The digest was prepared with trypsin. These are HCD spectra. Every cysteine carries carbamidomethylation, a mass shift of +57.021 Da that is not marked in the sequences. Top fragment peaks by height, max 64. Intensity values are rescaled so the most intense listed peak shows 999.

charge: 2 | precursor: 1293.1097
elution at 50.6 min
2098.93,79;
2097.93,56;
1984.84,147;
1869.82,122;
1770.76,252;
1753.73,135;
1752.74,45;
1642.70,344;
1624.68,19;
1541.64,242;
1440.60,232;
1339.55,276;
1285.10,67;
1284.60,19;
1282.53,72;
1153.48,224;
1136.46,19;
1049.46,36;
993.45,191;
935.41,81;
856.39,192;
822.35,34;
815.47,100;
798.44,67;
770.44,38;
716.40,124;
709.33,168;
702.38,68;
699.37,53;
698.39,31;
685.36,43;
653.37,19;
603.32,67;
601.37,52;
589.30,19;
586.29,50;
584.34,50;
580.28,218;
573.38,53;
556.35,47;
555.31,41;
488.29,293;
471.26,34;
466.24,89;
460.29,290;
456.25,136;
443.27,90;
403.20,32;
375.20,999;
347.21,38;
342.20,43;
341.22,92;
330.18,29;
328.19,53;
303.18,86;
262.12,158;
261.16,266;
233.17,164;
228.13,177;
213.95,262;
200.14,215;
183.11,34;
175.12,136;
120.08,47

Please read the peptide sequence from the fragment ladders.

Precursor (2+) at m/z 1293.1097: neutral mass 2584.205 Da.

y fragments, read from the C-terminus, starting with one water and one proton (19.018):
y1 175.12: +156.10 = R
y2 303.18: +128.06 = Q
y3 466.24: +163.06 = Y
y4 580.28: +114.04 = N
y5 709.33: +129.05 = E
y6 856.39: +147.06 = F
y7 993.45: +137.06 = H
y8 1153.48: +160.03 = C(+57.02)
y9 1282.53: +129.05 = E
y10 1339.55: +57.02 = G
y11 1440.60: +101.05 = T
y12 1541.64: +101.04 = T
y13 1642.70: +101.06 = T
y14 1770.76: +128.06 = Q
y15 1869.82: +99.06 = V
y16 1984.84: +115.02 = D
y17 2097.93: +113.09 = L/I
Gap between the last y ion and the whole peptide (MH+): 487.28 = a gap (residues unknown)

b series read N-terminus first; origin at a proton (1.007):
b2 261.16: +260.15 = a gap, perhaps F + L/I
b3 375.20: +114.04 = N
b4 488.29: +113.09 = L/I
b5 601.37: +113.08 = L/I
b6 716.40: +115.03 = D
b7 815.47: +99.07 = V

Reading, N- to C-terminus: [gap 260.15]NLLDVQTTTGECHFENYQR (unresolved stretches are given as masses). Mass does not tell L from I, so L stands for either.

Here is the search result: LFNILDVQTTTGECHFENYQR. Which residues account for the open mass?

Gap 260.15 -> LF (260.152)
The whole peptide comes to 2584.202 Da, against 2584.205 measured.

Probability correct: 99%
Peak assignments: [(375.20, "b3"), (1642.70, "y13"), (488.29, "b4"), (460.29, "a4"), (1339.55, "y10"), (261.16, "b2"), (1770.76, "y14"), (1541.64, "y12"), (1440.60, "y11"), (1153.48, "y8"), (580.28, "y4"), (200.14, "NI-CO internal"), (856.39, "y6"), (993.45, "y7"), (228.13, "NI internal"), (709.33, "y5"), (233.17, "a2"), (262.12, "FN internal"), (1984.84, "y16"), (175.12, "y1"), (456.25, "NILD internal"), (1753.73, "y14-NH3"), (716.40, "b6"), (1869.82, "y15"), (815.47, "b7"), (341.22, "NIL internal"), (466.24, "y3"), (303.18, "y2"), (935.41, "y15 2+"), (2098.93, "y17 13C"), (1282.53, "y9"), (798.44, "b7-NH3"), (2097.93, "y17"), (573.38, "a5"), (699.37, "b6-NH3"), (328.19, "LDV internal"), (601.37, "b5"), (584.34, "b5-NH3"), (120.08, "imm. F"), (1752.74, "y14-H2O"), (342.20, "ILD internal"), (347.21, "a3"), (1049.46, "y17 2+"), (471.26, "b4-NH3"), (698.39, "b6-H2O"), (1136.46, "y8-NH3"), (1284.60, "parent-NH3 2+"), (1624.68, "y13-H2O")]